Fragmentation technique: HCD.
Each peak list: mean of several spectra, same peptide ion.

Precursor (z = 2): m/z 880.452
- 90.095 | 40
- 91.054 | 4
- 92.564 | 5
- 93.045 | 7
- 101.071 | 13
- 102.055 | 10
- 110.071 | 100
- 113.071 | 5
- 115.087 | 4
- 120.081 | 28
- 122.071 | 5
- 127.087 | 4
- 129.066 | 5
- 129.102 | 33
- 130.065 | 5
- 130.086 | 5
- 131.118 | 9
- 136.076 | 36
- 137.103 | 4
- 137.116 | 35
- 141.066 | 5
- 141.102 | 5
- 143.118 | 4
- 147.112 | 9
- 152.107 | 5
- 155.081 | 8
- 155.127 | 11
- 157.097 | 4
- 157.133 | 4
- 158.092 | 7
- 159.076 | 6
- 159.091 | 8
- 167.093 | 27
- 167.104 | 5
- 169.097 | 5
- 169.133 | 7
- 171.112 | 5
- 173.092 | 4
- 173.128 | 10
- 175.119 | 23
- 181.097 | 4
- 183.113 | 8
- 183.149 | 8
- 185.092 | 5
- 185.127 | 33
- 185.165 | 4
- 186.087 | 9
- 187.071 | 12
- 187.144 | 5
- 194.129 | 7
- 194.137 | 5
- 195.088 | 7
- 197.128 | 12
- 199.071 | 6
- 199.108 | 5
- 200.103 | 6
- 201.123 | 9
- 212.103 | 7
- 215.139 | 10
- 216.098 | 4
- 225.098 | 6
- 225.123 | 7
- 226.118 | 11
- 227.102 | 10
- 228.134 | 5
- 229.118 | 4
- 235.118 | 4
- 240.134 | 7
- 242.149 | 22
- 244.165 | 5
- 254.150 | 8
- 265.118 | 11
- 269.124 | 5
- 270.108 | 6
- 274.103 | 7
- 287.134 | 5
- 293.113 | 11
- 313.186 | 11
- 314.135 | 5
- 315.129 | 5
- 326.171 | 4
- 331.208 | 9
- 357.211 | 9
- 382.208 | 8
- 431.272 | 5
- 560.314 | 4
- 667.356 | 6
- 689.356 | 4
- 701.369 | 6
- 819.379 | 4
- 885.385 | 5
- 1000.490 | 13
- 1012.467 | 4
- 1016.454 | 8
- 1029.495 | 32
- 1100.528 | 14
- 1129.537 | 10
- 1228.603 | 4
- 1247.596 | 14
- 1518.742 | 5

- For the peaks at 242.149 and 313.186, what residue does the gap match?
  Observed difference: 71.037. Matching residue: alanine (A). Residue mass: 71.037.

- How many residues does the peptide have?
  It has 15 residues.

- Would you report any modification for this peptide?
  No reportable modification.

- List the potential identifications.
    IQASLFAPNEEEKQR | 0.99

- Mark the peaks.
  y1 (175.119) | y3 (431.272) | y4 (560.314) | y5 (689.356) | y8 (1029.495) | y9 (1100.528) | y10 (1247.596) | y13 (1518.742) | b2 (242.149) | b3 (313.186) | y1-NH3 (158.092) | y8-NH3 (1012.467) | b2-NH3 (225.123) | b4-H2O (382.208) | Imm-Q (101.071) | Imm-E (102.055) | Imm-F (120.081)

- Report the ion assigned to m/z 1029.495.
  Assignment for m/z 1029.495: y8, i.e. the last 8 residues (PNEEEKQR), charge 1+.

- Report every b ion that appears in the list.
  b2 and b3.